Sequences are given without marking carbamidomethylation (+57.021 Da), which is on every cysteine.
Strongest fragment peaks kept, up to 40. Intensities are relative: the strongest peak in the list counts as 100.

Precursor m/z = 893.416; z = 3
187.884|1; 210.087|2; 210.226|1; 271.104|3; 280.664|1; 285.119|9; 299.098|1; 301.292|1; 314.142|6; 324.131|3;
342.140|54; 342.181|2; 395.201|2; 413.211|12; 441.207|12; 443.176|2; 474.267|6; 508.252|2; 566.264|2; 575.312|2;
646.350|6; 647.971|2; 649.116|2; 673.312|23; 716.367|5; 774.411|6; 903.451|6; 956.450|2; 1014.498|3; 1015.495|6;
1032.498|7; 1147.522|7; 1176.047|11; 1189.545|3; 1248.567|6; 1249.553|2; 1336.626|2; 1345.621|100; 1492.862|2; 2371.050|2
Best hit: (+42.01)-SGAAAMRSMASGGGVPTDEEQATGLER
Posterior probability: 0.90
Also possible: nothing close
Modified residues: acetylation on the N-terminus | Calculated mass: 2677.2072 Da | Share of listed intensity explained: 52% | Bonds covered: 9 of 26 | From protein: Cytochrome c oxidase subunit 5B, mitochondrial (COX5B, P10606) | Position in protein: 23-49 | Organism: Homo sapiens
Ions assigned: int. PTDE (443.176) | y4 (474.267) | y5 (575.312) | y6 (646.350) | y12++ (673.312) | y7 (774.411) | y8 (903.451) | y9 (1032.498) | y10 (1147.522) | y11 (1248.567) | y12 (1345.621)

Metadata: This one is from Homo sapiens. The sample: material: omental adipose tissue; method: label-free, Q Exactive. Dissociation method: HCD.